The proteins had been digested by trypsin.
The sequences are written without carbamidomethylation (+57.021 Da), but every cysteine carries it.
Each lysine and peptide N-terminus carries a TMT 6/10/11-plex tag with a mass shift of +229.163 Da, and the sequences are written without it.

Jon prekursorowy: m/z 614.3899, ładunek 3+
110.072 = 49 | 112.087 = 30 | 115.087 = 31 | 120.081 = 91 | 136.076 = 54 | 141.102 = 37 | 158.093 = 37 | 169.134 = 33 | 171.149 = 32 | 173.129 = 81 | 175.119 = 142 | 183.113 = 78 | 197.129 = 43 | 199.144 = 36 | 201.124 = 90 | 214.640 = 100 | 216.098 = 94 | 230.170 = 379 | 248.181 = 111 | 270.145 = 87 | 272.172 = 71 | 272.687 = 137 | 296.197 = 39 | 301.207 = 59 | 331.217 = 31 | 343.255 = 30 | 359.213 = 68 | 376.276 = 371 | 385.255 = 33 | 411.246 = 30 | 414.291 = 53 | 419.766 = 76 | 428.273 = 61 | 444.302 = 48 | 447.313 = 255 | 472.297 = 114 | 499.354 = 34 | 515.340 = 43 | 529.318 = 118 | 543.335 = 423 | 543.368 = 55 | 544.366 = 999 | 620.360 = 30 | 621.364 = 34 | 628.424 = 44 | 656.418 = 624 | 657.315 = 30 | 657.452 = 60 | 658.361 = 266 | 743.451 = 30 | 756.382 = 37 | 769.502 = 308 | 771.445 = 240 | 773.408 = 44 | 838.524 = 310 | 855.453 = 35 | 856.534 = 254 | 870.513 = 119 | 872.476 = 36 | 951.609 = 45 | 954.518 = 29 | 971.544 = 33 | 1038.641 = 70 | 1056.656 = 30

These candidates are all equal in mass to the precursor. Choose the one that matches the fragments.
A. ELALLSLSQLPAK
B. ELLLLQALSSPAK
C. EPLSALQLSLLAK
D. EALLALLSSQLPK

(A)

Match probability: 0.99
Explained peaks:
  173.129 LS-CO internal
  183.113 LS-H2O internal
  201.124 LS internal
  216.098 SQ internal
  230.170 cleaved tag
  272.687 y3(2+)
  331.217 a1
  359.213 b1
  376.276 y1
  444.302 a2
  447.313 y2
  472.297 b2
  515.340 a3
  543.335 b3
  544.366 y3
  628.424 a4
  656.418 b4
  657.452 y4
  769.502 b5
  838.524 b6-H2O
  856.534 b6
  951.609 b7-H2O
  1038.641 b8-H2O
  1056.656 b8
Probably co-isolated: AIDELVVVVMDRPR/3 at m/z 614.36, with y1 175.119, y2 272.172, b2 414.291, y3 428.273, b3 529.318, b4 658.361, b5 771.445, y6 773.408, b6 870.513, y7 872.476, y8 971.544